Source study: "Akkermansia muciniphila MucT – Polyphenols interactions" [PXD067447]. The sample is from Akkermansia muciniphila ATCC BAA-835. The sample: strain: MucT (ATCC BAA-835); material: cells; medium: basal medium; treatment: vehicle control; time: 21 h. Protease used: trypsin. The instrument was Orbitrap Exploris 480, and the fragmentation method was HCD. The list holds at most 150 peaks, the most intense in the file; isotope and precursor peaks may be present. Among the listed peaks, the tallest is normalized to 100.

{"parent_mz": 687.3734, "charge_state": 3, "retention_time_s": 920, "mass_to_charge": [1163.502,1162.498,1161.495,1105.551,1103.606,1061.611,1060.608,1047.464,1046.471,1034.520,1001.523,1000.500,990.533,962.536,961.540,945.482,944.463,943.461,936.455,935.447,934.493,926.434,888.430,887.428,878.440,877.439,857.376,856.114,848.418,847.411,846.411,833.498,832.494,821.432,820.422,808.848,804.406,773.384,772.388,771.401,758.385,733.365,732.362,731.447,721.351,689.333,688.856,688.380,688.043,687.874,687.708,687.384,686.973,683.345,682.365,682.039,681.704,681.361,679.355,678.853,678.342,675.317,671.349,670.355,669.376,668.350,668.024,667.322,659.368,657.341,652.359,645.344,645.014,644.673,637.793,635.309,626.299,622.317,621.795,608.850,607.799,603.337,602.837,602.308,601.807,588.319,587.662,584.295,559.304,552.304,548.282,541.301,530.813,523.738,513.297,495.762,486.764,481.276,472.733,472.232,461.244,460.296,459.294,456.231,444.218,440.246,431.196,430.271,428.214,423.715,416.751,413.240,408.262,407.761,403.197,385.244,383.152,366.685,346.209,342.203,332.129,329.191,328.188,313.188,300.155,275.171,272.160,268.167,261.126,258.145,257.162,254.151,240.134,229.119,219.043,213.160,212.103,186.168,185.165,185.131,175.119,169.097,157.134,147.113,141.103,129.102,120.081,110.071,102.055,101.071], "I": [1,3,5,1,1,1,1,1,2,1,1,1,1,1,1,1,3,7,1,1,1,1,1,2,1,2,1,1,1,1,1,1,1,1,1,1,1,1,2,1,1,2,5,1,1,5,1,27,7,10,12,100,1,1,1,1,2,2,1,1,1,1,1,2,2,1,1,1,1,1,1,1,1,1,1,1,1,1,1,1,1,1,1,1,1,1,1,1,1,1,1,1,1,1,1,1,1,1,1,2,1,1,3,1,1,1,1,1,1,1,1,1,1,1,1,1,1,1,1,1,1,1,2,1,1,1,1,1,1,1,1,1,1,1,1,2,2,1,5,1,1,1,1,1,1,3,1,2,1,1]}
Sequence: AIDRSSQEIVETAKRTGAK - probable, 90%
Mods: none; Calculated monoisotopic mass: 2059.1022 Da; Mass error: -1.8 ppm
Matched peaks: 101.071 imm Q; 102.055 imm E; 129.102 y1-H2O; 147.113 y1; 157.134 a2; 185.131 b2; 257.162 y3-H2O; 258.145 y3-NH3; 272.160 a3; 275.171 y3; 300.155 b3; 416.751 y8(2+); 444.218 b8(2+); 481.276 y9(2+); 530.813 y10(2+); 587.662 y16(3+); 681.361 precursor-H2O(3+); 731.447 y7; 758.385 b7; 832.494 y8; 833.498 y8 isotope; 887.428 b8; 888.430 b8 isotope; 961.540 y9; 962.536 y9 isotope; 1000.500 b9; 1060.608 y10; 1061.611 y10 isotope
Likely co-fragmented peptide: VIDCPNPSSGQTR/2 at m/z 687.33, with 175.119 y1; 213.160 b2; 328.188 b3; 431.196 b4; 461.244 y4; 548.282 y5; 635.309 y6; 732.362 y7; 846.411 y8; 943.461 y9; 1046.471 y10; 1161.495 y11